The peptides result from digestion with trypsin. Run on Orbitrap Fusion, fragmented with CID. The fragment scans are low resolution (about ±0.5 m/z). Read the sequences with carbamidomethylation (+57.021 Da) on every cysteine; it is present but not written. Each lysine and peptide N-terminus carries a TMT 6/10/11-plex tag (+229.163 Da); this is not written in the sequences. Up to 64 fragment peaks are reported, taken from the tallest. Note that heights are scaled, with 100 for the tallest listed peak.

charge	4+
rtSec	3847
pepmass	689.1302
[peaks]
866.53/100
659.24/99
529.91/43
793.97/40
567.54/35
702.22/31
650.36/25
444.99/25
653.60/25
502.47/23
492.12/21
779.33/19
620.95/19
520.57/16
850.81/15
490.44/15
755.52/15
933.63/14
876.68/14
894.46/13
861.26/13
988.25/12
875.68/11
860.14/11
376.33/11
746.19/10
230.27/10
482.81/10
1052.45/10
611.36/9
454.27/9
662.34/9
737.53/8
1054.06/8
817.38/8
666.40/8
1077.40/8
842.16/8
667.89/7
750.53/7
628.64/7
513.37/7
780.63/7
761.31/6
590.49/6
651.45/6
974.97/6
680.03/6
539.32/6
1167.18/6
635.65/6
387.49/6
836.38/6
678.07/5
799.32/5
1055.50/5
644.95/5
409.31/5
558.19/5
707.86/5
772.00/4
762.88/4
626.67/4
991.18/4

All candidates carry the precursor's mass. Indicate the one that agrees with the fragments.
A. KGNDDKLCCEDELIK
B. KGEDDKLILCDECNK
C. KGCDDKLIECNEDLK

Answer: B
Compare the matched b and y ions: 6 for A, 28 for B and 7 for C.

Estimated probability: 99%
Assignments: 376.33 is y1, 490.44 is y2, 650.36 is y3, 779.33 is y4, 894.46 is y5, 933.63 is y11++, 991.18 is y12++, 1055.50 is y13++, 387.49 is b3++, 444.99 is b4++, 502.47 is b5++, 737.53 is b7++, 492.12 is b7+++, 793.97 is b8++, 529.91 is b8+++, 850.81 is b9++, 567.54 is b9+++, 620.95 is b10+++, 988.25 is b11++, 659.24 is b11+++, 1052.45 is b12++, 702.22 is b12+++, 761.31 is y4-H2O, 755.52 is b3-H2O, 651.45 is y3 isotope